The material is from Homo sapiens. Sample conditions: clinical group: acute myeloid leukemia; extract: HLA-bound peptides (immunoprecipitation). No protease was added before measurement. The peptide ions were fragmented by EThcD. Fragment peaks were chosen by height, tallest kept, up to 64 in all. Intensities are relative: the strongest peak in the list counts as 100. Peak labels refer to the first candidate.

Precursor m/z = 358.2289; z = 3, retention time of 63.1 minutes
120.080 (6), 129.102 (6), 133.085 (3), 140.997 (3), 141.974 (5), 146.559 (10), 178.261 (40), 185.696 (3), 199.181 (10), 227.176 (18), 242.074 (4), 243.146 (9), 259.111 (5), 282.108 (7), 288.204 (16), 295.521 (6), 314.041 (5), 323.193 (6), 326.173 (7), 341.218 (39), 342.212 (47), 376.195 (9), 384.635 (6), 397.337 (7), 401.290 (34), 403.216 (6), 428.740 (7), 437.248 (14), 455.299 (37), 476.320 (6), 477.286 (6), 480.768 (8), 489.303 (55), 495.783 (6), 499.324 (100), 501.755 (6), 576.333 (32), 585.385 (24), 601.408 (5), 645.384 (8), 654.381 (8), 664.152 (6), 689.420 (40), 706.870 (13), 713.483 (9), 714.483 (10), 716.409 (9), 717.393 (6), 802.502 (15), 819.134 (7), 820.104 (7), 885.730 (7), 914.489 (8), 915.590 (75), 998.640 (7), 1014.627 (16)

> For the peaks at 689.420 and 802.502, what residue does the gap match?
Subtraction gives 113.082, which matches the residue mass of leucine or isoleucine (L/I) (113.084).

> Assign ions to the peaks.
- 288.20: y2
- 326.17: b3-H2O
- 401.29: y3
- 489.30: c4
- 576.33: c5
- 585.39: z5
- 601.41: y5
- 654.38: b6-H2O
- 689.42: c6
- 713.48: z6
- 714.48: z6+H
- 802.50: c7
- 915.59: c8

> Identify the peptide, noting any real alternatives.
ETIKSLLIR
Confidence: secure

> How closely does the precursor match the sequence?
Against the calculated m/z of 358.2290, the error is -0.3 ppm.

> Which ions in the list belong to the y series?
y2, y3 and y5.